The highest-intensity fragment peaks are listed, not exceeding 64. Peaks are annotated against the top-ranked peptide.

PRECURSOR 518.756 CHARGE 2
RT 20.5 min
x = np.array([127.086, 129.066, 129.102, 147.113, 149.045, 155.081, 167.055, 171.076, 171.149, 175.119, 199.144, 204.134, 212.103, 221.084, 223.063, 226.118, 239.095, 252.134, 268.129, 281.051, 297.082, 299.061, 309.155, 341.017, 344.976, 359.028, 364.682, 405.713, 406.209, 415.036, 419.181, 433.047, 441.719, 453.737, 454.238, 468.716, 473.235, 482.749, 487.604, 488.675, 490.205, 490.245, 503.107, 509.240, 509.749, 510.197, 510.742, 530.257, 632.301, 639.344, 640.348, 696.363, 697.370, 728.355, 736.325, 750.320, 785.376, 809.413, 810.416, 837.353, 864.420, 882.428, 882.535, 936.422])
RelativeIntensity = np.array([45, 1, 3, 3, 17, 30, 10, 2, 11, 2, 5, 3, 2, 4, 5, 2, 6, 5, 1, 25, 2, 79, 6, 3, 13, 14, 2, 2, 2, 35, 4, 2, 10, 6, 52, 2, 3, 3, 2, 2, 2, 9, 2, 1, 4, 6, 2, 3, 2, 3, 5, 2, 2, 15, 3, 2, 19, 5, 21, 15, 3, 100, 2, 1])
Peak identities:
y10 882.43
a2 127.09
b2 155.08
y9 785.38
y8 728.36
y10++ 441.72
y11++ 490.25
b4 309.16
b3 252.13
precursor-H2O++ 509.75
y6 530.26
y10-H2O 864.42
y5 473.24
y1-H2O 129.10
y1 147.11
y8++ 364.68
internal GPG 212.10
b5 406.21
Candidate: GPPGPTGPGGDK
Confidence in the match: confident
Not ruled out: none
Backbone bonds with an ion: 8 of 11 | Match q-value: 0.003 | Protein's organism: Homo sapiens | Neutral mass: 1035.497 Da

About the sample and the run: Material from Homo sapiens was analysed. Cleavage enzyme: trypsin. The measurements used Orbitrap Fusion Lumos as the mass spectrometer and HCD for fragmentation.